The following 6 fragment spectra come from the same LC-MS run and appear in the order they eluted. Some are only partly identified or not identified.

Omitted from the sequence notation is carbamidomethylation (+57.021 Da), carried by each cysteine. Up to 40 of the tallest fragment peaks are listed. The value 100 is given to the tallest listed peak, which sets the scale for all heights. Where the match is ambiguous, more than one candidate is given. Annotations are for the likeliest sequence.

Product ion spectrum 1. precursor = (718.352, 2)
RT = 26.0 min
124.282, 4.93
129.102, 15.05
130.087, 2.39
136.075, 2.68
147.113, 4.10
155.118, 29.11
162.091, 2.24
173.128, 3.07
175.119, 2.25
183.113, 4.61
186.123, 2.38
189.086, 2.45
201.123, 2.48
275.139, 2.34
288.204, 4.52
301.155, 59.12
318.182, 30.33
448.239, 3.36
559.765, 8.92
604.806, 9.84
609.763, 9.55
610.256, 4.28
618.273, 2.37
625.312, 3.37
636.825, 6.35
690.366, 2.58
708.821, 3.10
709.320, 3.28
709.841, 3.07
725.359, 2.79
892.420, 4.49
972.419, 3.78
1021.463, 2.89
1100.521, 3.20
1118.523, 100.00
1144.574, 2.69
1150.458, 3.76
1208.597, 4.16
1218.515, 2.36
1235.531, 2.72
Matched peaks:
- 147.11: y1
- 448.24: y4
- 690.37: y6
- 892.42: y8
- 1021.46: y9
- 1118.52: y10
- 559.77: y10^2
- 318.18: b2
- 129.10: y1-18
- 130.09: y1-17
- 1100.52: y10-18
- 301.16: b2-17
- 162.09: a1
- 709.84: p-17^2
- 136.08: immonium Y
Candidates, best first:
1. [Delta:H(2)C(2)]-YKPESDELTAEK (very low)

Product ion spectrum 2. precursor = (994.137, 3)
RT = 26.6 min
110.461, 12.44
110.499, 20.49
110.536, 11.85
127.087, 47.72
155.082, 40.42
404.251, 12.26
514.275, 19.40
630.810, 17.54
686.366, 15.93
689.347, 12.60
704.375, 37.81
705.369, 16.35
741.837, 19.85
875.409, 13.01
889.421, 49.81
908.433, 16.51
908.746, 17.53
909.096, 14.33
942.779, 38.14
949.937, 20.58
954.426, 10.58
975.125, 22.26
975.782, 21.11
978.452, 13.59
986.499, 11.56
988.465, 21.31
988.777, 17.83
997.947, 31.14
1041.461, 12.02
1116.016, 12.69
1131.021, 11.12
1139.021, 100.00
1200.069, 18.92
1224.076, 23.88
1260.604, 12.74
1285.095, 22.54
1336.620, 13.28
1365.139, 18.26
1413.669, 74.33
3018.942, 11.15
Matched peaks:
- 514.28: y5
- 1041.46: y11
- 741.84: y15^2
- 997.95: y21^2
- 1139.02: y24^2
- 1224.08: y26^2
- 1336.62: y28^2
- 1365.14: y29^2
- 1413.67: y30^2
- 942.78: y30^3
- 975.13: y31^3
- 155.08: b2
- 704.38: b8
- 986.50: b11
- 686.37: b8-18
- 127.09: a2
- 988.47: p-17^3
Candidates, best first:
1. GPPGPQGLPGQPGTAGEP[Oxidation]GRDGNPGSDGQPGR (very low)

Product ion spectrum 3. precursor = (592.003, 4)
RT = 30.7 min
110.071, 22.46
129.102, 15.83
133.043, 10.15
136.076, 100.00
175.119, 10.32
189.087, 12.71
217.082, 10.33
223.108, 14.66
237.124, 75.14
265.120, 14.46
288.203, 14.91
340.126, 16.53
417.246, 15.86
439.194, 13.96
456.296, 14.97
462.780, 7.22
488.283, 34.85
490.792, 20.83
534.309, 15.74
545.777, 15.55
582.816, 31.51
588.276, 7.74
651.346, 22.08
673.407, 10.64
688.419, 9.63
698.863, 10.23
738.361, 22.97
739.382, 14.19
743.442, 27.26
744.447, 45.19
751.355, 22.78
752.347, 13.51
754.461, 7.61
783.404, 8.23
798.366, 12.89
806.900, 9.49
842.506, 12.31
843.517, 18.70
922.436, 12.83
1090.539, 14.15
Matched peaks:
- 751.36: y6
- 1090.54: y9
- 545.78: y9^2
- 798.37: y14^2
- 265.12: b2
- 129.10: y1-18
- 237.12: a2
- 110.07: immonium H
- 133.04: immonium C(cam)
- 136.08: immonium Y
Candidates, best first:
1. TYSECEDGT[Dehydrated]YSPEISWHHGK (very low)
2. TYSECEDGTYS[Dehydrated]PEISWHHGK (very low)
3. TYSECED[Dehydrated]GTYSPEISWHHGK (very low)

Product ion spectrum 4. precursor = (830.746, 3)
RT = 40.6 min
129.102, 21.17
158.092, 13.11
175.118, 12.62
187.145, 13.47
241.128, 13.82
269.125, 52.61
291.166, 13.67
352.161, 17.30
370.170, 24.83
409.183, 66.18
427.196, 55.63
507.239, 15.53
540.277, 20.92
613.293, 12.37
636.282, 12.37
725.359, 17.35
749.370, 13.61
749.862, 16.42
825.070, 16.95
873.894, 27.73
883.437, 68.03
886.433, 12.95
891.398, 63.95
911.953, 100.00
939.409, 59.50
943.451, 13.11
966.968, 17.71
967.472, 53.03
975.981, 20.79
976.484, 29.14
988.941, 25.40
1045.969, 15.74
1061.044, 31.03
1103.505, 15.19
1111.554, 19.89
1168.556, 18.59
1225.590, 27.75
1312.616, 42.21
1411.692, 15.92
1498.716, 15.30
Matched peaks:
- 291.17: y3
- 507.24: y5
- 636.28: y6
- 749.37: y7
- 886.43: y8
- 943.45: y9
- 1168.56: y11
- 1225.59: y12
- 613.29: y12^2
- 1312.62: y13
- 1411.69: y14
- 1498.72: y15
- 749.86: y15^2
- 883.44: y18^2
- 911.95: y19^2
- 975.98: y20^2
- 1061.04: y22^2
- 1111.55: y23^2
- 269.13: b3
- 370.17: b4
- 427.20: b5
- 540.28: b6
- 725.36: b8
- 129.10: y1-18
- 966.97: y20-18^2
- 967.47: y20-17^2
- 352.16: b4-18
- 409.18: b5-18
- 241.13: a3
- 825.07: p-17^3
- 976.48: y20^2 M+1
Candidates, best first:
1. [Delta:H(2)C(2)]-GGQTGLQGPGLSVSGPQGHLESESGK (high)
Calculated mass: 2489.2146 Da
Protein's organism: Mus musculus
Order not fixed by the main ion series: G1-Q3, P9-L11, P16-Q17, S22-E23, S24-K26

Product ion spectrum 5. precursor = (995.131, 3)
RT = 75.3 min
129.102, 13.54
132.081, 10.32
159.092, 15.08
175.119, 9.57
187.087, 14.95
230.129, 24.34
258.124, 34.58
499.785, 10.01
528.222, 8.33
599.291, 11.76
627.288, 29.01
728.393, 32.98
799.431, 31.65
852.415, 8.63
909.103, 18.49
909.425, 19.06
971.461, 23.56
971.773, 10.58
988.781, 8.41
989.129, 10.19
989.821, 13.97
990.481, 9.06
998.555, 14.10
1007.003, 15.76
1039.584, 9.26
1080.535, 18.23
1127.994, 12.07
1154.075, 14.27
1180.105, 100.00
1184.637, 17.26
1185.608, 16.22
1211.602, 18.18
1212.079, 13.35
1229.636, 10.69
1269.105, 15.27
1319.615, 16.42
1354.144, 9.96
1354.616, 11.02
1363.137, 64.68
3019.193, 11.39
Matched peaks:
- 175.12: y1
- 728.39: y6
- 799.43: y7
- 998.56: y9
- 499.79: y9^2
- 1007.00: y18^2
- 1080.54: y19^2
- 1154.08: y20^2
- 1211.60: y21^2
- 1269.11: y22^2
- 1319.62: y23^2
- 1363.14: y24^2
- 258.12: b2
- 1127.99: b20^2
- 1354.14: y24-18^2
- 1354.62: y24-17^2
- 230.13: a2
- 988.78: p-18^3
- 989.13: p-17^3
- 159.09: immonium W
Candidates, best first:
1. AWSTDDFFAGLREDEEDAKAPEEVVR as its M+1 isotope (high)
Calculated mass: 2981.3679 Da
Protein's organism: Mus musculus
Order not fixed by the main ion series: A1-W2, A9-D17, A18-K19, P21-V25

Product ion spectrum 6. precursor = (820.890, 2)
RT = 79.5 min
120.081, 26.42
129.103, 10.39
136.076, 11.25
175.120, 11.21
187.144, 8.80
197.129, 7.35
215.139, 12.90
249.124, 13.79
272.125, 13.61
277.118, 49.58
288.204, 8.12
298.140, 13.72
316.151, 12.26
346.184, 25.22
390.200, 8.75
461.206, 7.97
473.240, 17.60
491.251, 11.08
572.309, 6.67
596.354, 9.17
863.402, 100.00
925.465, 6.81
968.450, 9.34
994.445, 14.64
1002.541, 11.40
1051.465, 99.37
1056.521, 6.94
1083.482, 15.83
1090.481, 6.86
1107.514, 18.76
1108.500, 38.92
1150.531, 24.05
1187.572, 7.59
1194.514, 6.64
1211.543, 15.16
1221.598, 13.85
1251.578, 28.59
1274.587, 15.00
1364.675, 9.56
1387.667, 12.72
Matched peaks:
- 175.12: y1
- 346.18: y3
- 461.21: y4
- 863.40: y8
- 994.45: y9
- 1051.47: y10
- 1150.53: y11
- 1251.58: y12
- 1364.68: y13
- 277.12: b2
- 390.20: b3
- 491.25: b4
- 473.24: b4-18
- 572.31: b5-18
- 249.12: a2
- 187.14: int(IT-28)
- 197.13: int(IT-18)
- 215.14: int(IT)
- 120.08: immonium F
Candidates, best first:
1. FEITVGMPFGTN[Deamidated]GNR (very high)
Calculated mass: 1639.7664 Da
Protein's organism: Mus musculus
Order not fixed by the main ion series: F1-E2, P8-T11, G13-N14

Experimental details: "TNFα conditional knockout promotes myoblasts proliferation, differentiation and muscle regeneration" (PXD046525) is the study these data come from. The analysed material came from Mus musculus. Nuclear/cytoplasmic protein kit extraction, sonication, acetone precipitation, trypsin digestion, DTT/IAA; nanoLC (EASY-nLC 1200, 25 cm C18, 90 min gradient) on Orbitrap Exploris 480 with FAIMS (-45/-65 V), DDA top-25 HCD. Experimental condition: material: primary myoblasts; genotype: floxed control (Tnf flox); time: 2 days differentiation; extract: nuclear protein fraction. Digestion: trypsin. Which instrument and fragmentation? Orbitrap Exploris 480 and HCD.